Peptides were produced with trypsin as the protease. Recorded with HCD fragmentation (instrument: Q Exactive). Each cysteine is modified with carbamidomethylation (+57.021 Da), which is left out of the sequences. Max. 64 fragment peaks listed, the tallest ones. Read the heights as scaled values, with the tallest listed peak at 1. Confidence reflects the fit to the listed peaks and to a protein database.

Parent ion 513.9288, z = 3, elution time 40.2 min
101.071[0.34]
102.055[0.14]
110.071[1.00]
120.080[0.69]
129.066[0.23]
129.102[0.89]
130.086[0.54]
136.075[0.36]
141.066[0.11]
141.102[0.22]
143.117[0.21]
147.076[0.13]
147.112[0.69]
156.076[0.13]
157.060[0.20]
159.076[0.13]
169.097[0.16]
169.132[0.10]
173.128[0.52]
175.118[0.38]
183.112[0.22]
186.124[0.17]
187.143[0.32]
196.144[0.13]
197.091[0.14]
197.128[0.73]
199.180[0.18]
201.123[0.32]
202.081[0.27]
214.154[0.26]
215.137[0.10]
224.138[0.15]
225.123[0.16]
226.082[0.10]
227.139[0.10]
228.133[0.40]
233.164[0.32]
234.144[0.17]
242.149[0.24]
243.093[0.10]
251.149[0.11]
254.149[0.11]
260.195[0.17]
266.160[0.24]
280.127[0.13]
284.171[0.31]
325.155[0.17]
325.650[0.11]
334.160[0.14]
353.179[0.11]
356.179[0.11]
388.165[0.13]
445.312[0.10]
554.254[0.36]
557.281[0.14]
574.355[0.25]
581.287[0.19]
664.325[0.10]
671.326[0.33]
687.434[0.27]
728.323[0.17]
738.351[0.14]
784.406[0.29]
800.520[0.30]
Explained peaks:
147.112  y1 +K
284.171  y2 +H
557.281  y4 +CL
671.326  y5 +N
784.406  y6 +L
242.149  b2 +QL
129.102  y1-H2O
130.086  y1-NH3
266.160  y2-H2O
224.138  b2-H2O
225.123  b2-NH3
353.179  b3-NH3
738.351  b7-H2O
101.071  a1
214.154  a2
388.165  int(LNC)
110.071  immonium H
Leading candidate: QLQNNSALNCLHK
Conf.: high, 99%
Competing matches: none in contention
Molecular formula: C63H106N22O21S
Theoretical neutral mass: 1538.7624 Da
Precursor error: +1.4 ppm
Bond coverage: 6 of 12
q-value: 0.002
Cleavage: one end was not made by the enzyme
Order not fixed by the main ion series: Q1-L2, Q3-A7, C10-L11